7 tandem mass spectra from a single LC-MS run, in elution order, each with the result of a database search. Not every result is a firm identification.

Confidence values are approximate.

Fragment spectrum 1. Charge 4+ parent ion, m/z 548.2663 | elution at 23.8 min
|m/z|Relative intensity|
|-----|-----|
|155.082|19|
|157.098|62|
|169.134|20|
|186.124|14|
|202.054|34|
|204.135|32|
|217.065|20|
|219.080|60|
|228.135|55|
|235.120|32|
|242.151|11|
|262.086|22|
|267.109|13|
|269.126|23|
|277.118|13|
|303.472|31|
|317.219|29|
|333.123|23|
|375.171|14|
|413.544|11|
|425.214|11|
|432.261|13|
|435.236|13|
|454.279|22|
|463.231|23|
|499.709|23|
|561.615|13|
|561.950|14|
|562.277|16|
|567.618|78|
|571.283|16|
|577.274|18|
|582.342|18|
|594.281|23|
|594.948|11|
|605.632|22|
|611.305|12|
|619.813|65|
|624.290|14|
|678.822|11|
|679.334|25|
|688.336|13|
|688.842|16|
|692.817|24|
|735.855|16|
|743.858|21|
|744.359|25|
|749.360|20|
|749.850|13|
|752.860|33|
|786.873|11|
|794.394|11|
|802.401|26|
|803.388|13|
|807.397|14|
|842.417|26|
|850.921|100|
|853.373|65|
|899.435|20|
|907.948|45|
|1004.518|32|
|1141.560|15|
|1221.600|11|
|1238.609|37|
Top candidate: unknown

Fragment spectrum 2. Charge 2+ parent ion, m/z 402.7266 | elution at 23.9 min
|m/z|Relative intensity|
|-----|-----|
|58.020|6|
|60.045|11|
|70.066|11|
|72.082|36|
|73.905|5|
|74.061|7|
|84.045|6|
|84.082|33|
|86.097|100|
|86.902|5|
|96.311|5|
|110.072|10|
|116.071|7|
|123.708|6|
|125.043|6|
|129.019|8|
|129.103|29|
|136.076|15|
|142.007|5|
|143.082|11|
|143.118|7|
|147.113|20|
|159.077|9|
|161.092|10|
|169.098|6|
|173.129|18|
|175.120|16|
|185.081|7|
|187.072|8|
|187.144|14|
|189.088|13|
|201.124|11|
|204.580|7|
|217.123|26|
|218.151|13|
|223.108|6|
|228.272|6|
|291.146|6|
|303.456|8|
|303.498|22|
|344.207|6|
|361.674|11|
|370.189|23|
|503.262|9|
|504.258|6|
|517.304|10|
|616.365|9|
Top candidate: STVEAVAK
Confidence in the match: 0.65
Close rivals: none in contention
Labelled peaks: 60.045 [a1], 72.082 [immonium V], 74.061 [immonium T], 84.045 [immonium E-H2O], 84.082 [immonium K-NH3], 129.103 [y1-H2O], 147.113 [y1], 161.092 [a2], 189.088 [b2], 201.124 [y2-NH3], 218.151 [y2], 517.304 [y5], 616.365 [y6]

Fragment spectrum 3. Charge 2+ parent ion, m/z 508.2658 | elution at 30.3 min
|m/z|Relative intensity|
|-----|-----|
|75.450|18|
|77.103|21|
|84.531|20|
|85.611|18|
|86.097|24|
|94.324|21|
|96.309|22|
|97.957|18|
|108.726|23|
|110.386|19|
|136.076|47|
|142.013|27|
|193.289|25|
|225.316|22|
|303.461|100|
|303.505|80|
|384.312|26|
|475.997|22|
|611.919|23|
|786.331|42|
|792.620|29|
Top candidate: no peptide assigned

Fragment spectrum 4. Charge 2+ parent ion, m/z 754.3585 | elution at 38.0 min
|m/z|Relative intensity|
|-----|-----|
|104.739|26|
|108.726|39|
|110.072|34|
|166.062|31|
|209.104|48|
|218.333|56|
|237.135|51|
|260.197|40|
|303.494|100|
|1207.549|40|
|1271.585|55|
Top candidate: VHM[Oxidation]TADGYELDLK
Confidence in the match: 0.60
Close rivals: none in contention
Labelled peaks: 110.072 [immonium H], 237.135 [b2], 260.197 [y2], 1271.585 [y11]

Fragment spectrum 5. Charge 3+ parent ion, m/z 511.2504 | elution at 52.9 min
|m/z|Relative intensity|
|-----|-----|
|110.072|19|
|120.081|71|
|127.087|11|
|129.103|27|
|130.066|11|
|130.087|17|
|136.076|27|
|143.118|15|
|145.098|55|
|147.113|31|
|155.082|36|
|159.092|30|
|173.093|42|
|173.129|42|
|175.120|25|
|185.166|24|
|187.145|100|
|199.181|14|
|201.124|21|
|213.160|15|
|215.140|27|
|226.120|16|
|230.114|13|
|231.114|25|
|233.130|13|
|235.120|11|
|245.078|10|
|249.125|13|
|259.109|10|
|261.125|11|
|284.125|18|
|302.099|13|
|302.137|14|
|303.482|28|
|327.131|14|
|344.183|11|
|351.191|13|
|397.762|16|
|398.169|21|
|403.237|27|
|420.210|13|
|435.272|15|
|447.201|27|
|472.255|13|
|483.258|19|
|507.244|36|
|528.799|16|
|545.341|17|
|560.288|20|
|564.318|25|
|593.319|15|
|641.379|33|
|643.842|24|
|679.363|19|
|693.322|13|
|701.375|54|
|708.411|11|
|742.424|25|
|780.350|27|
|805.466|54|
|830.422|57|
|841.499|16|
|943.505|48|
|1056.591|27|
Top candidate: LVTQYFSWSGTDK
Confidence in the match: 0.85
Close rivals: none in contention
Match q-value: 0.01; Protein match: Elongation factor 1-gamma (eEF1gamma, Q9NJH0); Protein positions: 407-419
Labelled peaks: 120.081 [immonium F], 129.103 [y1-H2O], 130.087 [y1-NH3], 136.076 [immonium Y], 147.113 [y1], 159.092 [immonium W], 173.093 [y3-H2O^2+], 185.166 [a2], 213.160 [b2], 398.169 [internal YFS], 420.210 [y4], 507.244 [y5], 693.322 [y6], 780.350 [y7]
Further peaks fit a co-eluting peptide: ATATELLEHEFIR/3 at m/z 510.60, with 175.120 [y1], 435.272 [y3], 564.318 [y4], 701.375 [y5], 830.422 [y6], 943.505 [y7], 1056.591 [y8]

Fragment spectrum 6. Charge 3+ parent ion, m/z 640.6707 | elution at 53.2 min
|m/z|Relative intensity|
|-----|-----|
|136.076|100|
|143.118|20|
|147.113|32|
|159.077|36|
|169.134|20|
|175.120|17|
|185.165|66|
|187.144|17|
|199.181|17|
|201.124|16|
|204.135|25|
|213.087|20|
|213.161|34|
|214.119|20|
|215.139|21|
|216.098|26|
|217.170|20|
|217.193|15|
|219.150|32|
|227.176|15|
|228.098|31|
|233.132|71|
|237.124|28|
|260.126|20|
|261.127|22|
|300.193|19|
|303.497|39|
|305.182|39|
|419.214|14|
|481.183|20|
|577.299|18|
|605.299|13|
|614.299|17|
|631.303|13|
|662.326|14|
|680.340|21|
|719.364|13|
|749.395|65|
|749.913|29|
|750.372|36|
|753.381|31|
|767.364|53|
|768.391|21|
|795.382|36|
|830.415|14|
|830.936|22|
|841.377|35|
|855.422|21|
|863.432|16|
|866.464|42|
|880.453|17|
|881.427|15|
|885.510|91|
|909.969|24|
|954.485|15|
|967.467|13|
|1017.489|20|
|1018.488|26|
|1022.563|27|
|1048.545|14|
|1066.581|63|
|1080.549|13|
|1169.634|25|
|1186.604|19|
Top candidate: unknown

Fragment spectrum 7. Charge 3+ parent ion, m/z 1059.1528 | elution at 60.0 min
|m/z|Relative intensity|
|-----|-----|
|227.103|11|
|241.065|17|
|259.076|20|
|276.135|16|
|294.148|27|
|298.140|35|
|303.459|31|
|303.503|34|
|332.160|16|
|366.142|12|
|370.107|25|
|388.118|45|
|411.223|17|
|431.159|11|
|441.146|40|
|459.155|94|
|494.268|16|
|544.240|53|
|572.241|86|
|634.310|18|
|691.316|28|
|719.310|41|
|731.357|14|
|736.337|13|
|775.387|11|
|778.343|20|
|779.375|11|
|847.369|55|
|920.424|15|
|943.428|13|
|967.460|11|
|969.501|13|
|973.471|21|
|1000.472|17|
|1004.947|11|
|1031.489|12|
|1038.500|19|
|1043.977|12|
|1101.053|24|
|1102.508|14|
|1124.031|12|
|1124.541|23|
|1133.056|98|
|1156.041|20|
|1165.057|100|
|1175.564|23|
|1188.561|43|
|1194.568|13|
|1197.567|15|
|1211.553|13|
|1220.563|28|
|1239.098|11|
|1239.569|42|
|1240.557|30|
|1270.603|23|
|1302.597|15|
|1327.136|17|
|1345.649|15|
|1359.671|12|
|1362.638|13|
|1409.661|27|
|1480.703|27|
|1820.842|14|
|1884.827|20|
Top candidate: no peptide assigned

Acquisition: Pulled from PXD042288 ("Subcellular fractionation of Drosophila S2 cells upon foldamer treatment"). The sample material stems from Drosophila melanogaster. Recorded for this sample: material: cultured cells; medium: Schneider's Drosophila medium; time: 48 h. The digestion used trypsin. Spectra from Q Exactive HF, fragmentation method HCD.